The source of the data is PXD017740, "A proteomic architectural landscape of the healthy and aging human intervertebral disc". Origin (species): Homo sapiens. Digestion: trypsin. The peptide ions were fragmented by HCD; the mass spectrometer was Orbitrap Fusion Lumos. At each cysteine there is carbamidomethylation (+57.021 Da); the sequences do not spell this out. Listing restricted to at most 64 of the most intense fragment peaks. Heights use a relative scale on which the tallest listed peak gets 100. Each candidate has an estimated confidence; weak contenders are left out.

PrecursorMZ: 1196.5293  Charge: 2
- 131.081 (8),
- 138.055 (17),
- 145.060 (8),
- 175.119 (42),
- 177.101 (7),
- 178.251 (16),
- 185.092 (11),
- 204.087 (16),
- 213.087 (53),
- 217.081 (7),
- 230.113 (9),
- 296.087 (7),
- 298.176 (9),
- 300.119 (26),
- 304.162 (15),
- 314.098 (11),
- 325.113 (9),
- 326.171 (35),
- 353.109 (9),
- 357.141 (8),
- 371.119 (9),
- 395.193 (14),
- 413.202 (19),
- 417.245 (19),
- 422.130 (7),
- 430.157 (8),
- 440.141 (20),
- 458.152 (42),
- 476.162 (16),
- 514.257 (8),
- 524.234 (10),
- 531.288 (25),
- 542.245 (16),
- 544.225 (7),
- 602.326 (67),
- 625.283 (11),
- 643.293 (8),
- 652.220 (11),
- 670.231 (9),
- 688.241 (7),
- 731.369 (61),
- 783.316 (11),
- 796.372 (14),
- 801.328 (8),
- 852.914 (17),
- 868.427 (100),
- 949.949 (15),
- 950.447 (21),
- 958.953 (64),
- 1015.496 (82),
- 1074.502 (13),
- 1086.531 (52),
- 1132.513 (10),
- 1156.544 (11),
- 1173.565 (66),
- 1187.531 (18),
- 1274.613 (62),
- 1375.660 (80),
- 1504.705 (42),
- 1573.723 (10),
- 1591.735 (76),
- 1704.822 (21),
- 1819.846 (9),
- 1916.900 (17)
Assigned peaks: y1+ +R = 175.119 | y2+ +E = 304.162 | y3+ +L = 417.245 | y4+ +N = 531.288 | y5+ +A = 602.326 | y6+ +E = 731.369 | y7+ +H = 868.427 | y8+ +F = 1015.496 | y9+ +A = 1086.531 | y10+ +S = 1173.565 | y11+ +T = 1274.613 | y12+ +T = 1375.660 | y13+ +E = 1504.705 | y14+ +S = 1591.735 | y14++ = 796.372 | y15+ +L = 1704.822 | y15++ = 852.914 | y16+ +D = 1819.846 | y17+ +P = 1916.900 | y17++ = 958.953 | y20++ +SGS = 1074.502 | b5+ = 476.162 | b7+ +PD = 688.241 | b8+ +L = 801.328 | y4-NH3+ = 514.257 | y10-NH3+ = 1156.544 | y14-H2O+ = 1573.723 | y17-H2O++ = 949.949 | y17-NH3++ = 950.447 | b3-H2O+ = 314.098 | b4-H2O+ = 371.119 | b5-H2O+ = 458.152 | b7-H2O+ = 670.231 | b8-H2O+ = 783.316 | a2+ = 217.081 | p-H2O++ = 1187.531 | SG internal = 145.060 | SP internal = 185.092 | PD internal = 213.087 | SPD internal = 300.119 | PDL internal = 326.171 | GSPD internal = 357.141 | SPDL internal = 413.202 | PDLSE internal = 542.245 | PDLSET internal = 643.293
Rank 1: EDSGSPDLSETTSAFHEANLER (0.99)
PTMs: none | Chemical formula: C98H150N28O42 | Calculated monoisotopic mass: 2391.0462 Da | Share of listed intensity explained: 87% | Backbone bonds with an ion: 18 of 21 | Organism: Homo sapiens | Neutral mass: 2391.044 Da | Residues whose order the peaks leave open: E1-D2, S3-S5